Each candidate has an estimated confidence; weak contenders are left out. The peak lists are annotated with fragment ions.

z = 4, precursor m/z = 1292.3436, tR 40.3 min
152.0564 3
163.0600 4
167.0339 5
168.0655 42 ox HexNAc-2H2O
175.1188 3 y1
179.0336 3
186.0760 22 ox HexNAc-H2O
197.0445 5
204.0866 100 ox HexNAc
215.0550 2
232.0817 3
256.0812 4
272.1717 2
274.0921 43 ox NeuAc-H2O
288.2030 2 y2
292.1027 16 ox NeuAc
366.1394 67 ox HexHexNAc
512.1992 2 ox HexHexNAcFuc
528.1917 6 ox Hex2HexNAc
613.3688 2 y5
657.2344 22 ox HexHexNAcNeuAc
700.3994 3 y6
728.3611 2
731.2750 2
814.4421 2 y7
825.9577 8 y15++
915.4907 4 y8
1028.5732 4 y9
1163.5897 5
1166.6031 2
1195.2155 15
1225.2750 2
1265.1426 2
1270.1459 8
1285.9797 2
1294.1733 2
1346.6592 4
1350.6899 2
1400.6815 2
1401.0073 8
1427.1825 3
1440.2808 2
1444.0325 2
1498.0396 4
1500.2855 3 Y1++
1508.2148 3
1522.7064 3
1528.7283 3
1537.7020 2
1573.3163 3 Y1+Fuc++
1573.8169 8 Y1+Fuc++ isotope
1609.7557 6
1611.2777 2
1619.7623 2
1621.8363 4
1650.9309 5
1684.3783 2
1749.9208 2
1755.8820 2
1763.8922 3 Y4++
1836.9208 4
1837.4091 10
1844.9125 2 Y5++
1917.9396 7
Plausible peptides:
1. RSNYTPITNVPPEVTVLTNSPVELR carrying about 2368 Da of N-glycan of unsettled composition, taking the precursor as the M+2 isotope peak 0.90
Measured neutral mass: 5165.345 Da

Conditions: The peptides result from digestion with trypsin. The fragments were produced by HCD.